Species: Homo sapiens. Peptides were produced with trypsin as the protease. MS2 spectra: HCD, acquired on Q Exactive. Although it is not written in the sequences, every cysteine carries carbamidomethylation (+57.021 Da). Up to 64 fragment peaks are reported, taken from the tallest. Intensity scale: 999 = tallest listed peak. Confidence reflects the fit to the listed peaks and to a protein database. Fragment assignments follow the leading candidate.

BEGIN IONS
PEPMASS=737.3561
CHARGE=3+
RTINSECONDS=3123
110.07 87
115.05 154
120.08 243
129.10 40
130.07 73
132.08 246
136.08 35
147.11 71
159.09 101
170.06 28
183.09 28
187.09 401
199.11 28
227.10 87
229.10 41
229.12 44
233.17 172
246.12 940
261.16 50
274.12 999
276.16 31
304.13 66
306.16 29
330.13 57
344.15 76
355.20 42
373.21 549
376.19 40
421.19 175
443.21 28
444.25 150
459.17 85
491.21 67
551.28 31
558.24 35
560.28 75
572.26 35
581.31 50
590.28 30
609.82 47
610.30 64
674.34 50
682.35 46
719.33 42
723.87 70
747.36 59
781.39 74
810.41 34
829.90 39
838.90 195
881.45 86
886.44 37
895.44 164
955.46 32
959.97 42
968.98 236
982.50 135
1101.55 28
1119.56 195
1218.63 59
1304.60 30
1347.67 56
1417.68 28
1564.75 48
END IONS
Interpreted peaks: y1 at 147.11; y2 at 276.16; y3 at 373.21; y4 at 444.25; y5 at 581.31; y6 at 682.35; y7 at 810.41; y8 at 881.45; y9 at 982.50; y10 at 1119.56; y10^2 at 560.28; y11 at 1218.63; y11^2 at 609.82; y12 at 1347.67; y12^2 at 674.34; y13^2 at 723.87; y14^2 at 781.39; y15^2 at 838.90; y16^2 at 895.44; y17^2 at 968.98; b2 at 274.12; b3 at 421.19; y1-18 at 129.10; y3-18 at 355.20; y10-18 at 1101.55; y10-18^2 at 551.28; y15-18^2 at 829.90; y16-18^2 at 886.44; y17-18^2 at 959.97; a2 at 246.12; int. PE-28 at 199.11; int. PE at 227.10; int. ID at 229.12; int. FI-28 at 233.17; int. FI at 261.16; int. DDV at 330.13; int. IDD at 344.15; int. FID at 376.19; int. IDDV at 443.21; int. DDVE at 459.17; int. FIDD at 491.21; imm(H) at 110.07; imm(F) at 120.08; imm(W) at 159.09
ID: SWFIDDVEVHTAQTHAPEK
Confidence: 99%
Could also be: none
Modifications: none | Molecular formula: C99H144N26O32 | Monoisotopic mass: 2209.0440 Da | Share of listed intensity explained: 80% | Bonds covered: 17 of 18 | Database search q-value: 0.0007 | Neutral mass: 2209.046 Da | Cleavage: one end was not made by the enzyme